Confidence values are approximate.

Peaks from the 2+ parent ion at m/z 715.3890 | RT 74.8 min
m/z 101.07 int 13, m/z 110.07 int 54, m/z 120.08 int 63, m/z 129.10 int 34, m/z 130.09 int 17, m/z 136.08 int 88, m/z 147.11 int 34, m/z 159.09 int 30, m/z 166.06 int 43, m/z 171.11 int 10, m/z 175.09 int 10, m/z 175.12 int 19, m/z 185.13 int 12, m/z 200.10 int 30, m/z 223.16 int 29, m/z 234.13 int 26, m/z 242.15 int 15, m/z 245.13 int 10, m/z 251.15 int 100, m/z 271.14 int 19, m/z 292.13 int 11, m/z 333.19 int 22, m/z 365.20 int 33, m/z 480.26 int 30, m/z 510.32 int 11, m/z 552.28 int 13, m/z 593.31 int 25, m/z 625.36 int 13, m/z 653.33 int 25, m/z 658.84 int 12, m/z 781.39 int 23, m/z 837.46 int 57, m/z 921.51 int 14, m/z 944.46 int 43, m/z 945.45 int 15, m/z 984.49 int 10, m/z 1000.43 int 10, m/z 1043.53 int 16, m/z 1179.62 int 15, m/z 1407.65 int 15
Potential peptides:
* LHNLDPFIFWK, firm
Calculated monoisotopic mass: 1428.7554 Da; Precursor mass error: +5.6 ppm; Matched intensity: 53%; Bonds covered: 7 of 10; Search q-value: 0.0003; Protein: Large ribosomal subunit protein mL57 (MRPL15, P36523); Organism: Saccharomyces cerevisiae; Measured neutral mass: 1428.763 Da; Residues the ladder does not order: L4-D5, P6-I8
Explained peaks: imm. H (110.07), imm. F (120.08), y1-H2O (129.10), y1-NH3 (130.09), y1 (147.11), imm. W (159.09), a2 (223.16), internal PF (245.13), b2 (251.15), y2 (333.19), b3 (365.20), y3 (480.26), b5 (593.31), y10++ (658.84), y6 (837.46), y9 (1179.62)

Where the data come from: The sample material stems from Saccharomyces cerevisiae. Recorded for this sample: material: mitochondria; genotype: fmp40 deletion; method: Orbitrap Exploris 480, DDA positive mode. Enzymatic digestion was performed using trypsin. The peptide ions were fragmented by HCD.